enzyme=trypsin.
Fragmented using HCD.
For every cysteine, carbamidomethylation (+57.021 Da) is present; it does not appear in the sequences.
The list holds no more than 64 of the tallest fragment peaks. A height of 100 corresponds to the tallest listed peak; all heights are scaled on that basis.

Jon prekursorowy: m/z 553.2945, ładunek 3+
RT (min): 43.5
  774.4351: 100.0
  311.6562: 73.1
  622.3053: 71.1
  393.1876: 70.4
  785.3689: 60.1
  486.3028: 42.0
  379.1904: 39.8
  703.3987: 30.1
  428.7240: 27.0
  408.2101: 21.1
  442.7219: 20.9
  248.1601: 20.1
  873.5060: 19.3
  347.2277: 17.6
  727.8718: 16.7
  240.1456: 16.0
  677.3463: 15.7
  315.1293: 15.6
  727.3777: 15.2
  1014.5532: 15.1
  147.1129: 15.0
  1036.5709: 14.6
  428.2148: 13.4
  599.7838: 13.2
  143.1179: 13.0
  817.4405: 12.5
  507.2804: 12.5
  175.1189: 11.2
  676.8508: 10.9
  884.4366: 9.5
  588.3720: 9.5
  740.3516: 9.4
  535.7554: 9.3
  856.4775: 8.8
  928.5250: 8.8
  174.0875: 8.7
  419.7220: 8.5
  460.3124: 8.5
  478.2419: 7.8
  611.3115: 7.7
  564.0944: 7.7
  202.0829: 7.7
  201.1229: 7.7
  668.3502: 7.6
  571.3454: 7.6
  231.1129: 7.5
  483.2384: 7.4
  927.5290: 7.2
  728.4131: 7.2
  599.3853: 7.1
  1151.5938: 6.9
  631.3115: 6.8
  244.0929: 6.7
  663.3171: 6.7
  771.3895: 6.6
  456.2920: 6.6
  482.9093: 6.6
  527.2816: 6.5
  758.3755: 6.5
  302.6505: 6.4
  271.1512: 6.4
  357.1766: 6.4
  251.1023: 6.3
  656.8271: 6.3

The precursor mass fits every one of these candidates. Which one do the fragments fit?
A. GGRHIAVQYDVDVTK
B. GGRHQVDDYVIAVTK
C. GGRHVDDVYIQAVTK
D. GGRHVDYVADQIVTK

D
Count of matched b and y ions: 5 for A, 5 for B, 10 for C and 22 for D.

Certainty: 99%
Peak labels: y1 at 147.11 | internal-VT at 201.12 | internal-DQ at 244.09 | y2 at 248.16 | b3 at 271.15 | b6-18^2 at 302.65 | b6^2 at 311.66 | internal-ADQ at 315.13 | y3 at 347.23 | internal-DQI at 357.18 | b7^2 at 393.19 | b4 at 408.21 | internal-ADQI at 428.21 | b8^2 at 442.72 | y4 at 460.31 | b9^2 at 478.24 | b5 at 507.28 | b10^2 at 535.76 | y5-17 at 571.35 | y5 at 588.37 | b11^2 at 599.78 | b6 at 622.31 | y6 at 703.40 | y7 at 774.44 | b7 at 785.37 | y8-17 at 856.48 | y8 at 873.51 | b8 at 884.44 | y9 at 1036.57 | y10 at 1151.59